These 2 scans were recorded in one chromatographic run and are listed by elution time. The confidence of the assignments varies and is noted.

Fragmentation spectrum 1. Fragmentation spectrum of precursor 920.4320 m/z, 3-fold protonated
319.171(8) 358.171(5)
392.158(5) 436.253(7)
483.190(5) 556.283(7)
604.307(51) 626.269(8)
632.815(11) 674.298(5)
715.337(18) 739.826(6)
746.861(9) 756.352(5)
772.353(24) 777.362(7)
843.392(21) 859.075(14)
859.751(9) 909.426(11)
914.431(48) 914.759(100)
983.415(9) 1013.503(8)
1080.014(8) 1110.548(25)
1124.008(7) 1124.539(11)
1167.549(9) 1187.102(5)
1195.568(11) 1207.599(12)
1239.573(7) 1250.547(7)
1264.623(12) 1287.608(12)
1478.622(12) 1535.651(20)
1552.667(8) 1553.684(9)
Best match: QGPSGSSGERGPP(+15.99)GPMGPPGLAGPP(+15.99)GESGR
Est. probability: 35%
Peak assignments:
319.171 y3
358.171 y7^2
436.253 int(PPGLA)
604.307 y13^2
632.815 y14^2
674.298 b15-NH3^2
715.337 y7
739.826 b16-NH3^2
746.861 y16^2
772.353 y8
843.392 y9
914.431 parent-H2O^3
914.759 parent-NH3^3
983.415 b11-NH3
1013.503 y11
1080.014 y23^2
1110.548 y12
1195.568 y26^2
1207.599 y13
1250.547 b14-NH3
1264.623 y14
1287.608 y28^2
1478.622 b16-NH3
1535.651 b17-NH3
1552.667 b17
1553.684 b17 M+1

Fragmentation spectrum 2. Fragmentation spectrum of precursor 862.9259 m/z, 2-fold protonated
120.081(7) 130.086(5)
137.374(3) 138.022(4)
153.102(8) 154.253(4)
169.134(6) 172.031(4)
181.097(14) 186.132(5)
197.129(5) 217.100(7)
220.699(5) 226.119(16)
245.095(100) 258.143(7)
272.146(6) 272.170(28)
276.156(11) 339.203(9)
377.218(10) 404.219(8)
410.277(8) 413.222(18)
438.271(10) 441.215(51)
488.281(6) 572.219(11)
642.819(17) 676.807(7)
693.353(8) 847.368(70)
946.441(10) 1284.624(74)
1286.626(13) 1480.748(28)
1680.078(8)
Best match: PM(+15.99)PVPQLVPETEDEK
Est. probability: 60%
Other possibilities: P(+15.99)MPVPQLVPETEDEK - 25%
The doubt is over which residue is modified.
From protein: Cytosolic acyl coenzyme A thioester hydrolase (Acot7, Q91V12)
Peak assignments, assuming the first:
130.086 y1-NH3
169.134 int(PV-CO)
181.097 b2-CH4SO
197.129 int(PV)
217.100 a2
226.119 int(PQ)
245.095 b2
258.143 y2-H2O
276.156 y2
339.203 int(PQL)
377.218 b4-CH4SO
413.222 a4
438.271 int(VPQL)
441.215 b4
572.219 int(PETED)
642.819 y11^2
847.368 y7
946.441 y8
1284.624 y11
1480.748 y13

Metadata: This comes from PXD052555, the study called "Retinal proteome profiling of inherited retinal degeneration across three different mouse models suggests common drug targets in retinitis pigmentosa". The sample analysed here came from Mus musculus. Digestion of the proteins employed trypsin. Mass spectrometer: Q Exactive. Fragmentation method: HCD.